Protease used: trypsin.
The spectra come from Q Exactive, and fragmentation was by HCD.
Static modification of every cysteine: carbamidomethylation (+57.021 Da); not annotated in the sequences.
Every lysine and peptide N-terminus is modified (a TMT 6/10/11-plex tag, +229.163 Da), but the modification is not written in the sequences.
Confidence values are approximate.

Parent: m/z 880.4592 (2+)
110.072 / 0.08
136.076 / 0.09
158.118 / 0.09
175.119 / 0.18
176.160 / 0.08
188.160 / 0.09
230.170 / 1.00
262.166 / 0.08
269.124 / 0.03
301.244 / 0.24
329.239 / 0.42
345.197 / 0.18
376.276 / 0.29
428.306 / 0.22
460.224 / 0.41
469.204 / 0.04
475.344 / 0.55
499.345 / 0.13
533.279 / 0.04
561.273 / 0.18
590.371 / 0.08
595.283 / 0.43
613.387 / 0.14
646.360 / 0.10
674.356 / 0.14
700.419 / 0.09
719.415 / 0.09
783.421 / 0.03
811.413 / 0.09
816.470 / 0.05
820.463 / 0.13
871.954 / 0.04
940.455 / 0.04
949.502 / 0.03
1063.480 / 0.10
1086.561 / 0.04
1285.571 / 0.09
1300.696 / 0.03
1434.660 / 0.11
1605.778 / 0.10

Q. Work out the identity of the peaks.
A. 376.276 [y1], 475.344 [y2], 590.371 [y3], 719.415 [y4], 820.463 [y5], 949.502 [y6], 1086.561 [y7], 1300.696 [y9], 345.197 [b1], 460.224 [b2], 561.273 [b3], 674.356 [b4], 811.413 [b5], 940.455 [b6], 1285.571 [b9], 533.279 [a3], 646.360 [a4], 783.421 [a5], 871.954 [p-NH3++], 110.072 [imm H], 230.170 [cleaved tag]

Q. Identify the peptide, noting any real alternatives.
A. DDTLHETEDVK [confident]

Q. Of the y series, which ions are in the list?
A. y1, y2, y3, y4, y5, y6, y7 and y9.